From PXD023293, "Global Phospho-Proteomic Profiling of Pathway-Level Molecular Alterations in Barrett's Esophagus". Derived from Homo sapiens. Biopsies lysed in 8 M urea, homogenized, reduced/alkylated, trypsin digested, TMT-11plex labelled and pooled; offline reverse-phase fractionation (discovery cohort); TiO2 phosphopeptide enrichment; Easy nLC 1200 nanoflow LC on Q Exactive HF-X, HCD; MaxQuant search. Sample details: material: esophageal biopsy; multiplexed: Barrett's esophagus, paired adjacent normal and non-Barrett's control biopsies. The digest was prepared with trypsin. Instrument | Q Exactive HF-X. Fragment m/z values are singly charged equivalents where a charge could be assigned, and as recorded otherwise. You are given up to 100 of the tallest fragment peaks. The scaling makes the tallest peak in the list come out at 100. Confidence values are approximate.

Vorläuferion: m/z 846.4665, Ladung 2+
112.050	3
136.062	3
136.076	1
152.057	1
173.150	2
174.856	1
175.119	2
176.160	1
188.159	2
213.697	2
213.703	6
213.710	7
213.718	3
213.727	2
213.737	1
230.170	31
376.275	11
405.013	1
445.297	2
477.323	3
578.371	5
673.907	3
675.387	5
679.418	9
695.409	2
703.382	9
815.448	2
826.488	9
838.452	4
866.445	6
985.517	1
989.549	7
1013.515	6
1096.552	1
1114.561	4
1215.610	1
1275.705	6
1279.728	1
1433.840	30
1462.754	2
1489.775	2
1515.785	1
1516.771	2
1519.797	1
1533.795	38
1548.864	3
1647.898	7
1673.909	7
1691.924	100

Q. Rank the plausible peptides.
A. [+42.0106]-TDSK[+229.1629]YFTTTK[+229.1629] (99%)

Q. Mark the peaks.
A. 376.275 (y1), 477.323 (y2), 578.371 (y3), 679.418 (y4), 826.488 (y5), 989.549 (y6), 673.907 (y7 2+), 1433.840 (y8), 1548.864 (y9), 703.382 (b4), 866.445 (b5), 1013.515 (b6), 1114.561 (b7), 1215.610 (b8), 1096.552 (b7-H2O), 675.387 (a4), 838.452 (a5), 985.517 (a6), 1691.924 (p), 136.076 (Y immonium), 230.170 (cleaved tag)

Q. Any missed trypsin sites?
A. 1: after K4.

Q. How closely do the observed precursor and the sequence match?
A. Using the theoretical m/z of 846.4665, one obtains an error of +0.1 ppm.